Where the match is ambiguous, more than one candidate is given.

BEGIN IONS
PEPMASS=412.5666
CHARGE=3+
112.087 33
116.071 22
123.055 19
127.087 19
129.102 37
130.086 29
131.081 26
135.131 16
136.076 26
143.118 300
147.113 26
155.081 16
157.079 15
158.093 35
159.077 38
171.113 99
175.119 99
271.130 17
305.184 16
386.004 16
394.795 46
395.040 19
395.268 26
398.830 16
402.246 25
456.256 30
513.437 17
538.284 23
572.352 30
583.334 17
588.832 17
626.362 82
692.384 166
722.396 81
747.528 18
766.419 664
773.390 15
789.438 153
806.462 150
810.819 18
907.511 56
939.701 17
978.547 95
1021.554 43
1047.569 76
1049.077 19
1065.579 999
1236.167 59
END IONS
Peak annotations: 112.087 [R-NH3 immonium], 131.081 [int. SA-CO], 143.118 [a2], 158.093 [y1-NH3], 159.077 [int. SA], 171.113 [b2], 175.119 [y1], 456.256 [y4], 692.384 [y6-NH3], 789.438 [y7-NH3], 806.462 [y7], 907.511 [y8], 978.547 [y9], 1047.569 [y10-H2O], 1065.579 [y10]
Peptide: AVSATPPRPPSR
Probability correct: 99%
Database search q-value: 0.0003
From protein: Dual E2 ubiquitin-conjugating enzyme/E3 ubiquitin-protein ligase BIRC6 (BIRC6, Q9NR09)
Location: 3927-3938
Organism: Homo sapiens
Neutral mass: 1234.678 Da
Residues the ladder does not order: A1-V2, P6-R8, P9-S11

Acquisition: This sample is of Homo sapiens origin. Proteins were subjected to digestion with trypsin. The instrument in this experiment was Orbitrap Exploris 480. Note that fragments of known charge are reported as if singly charged.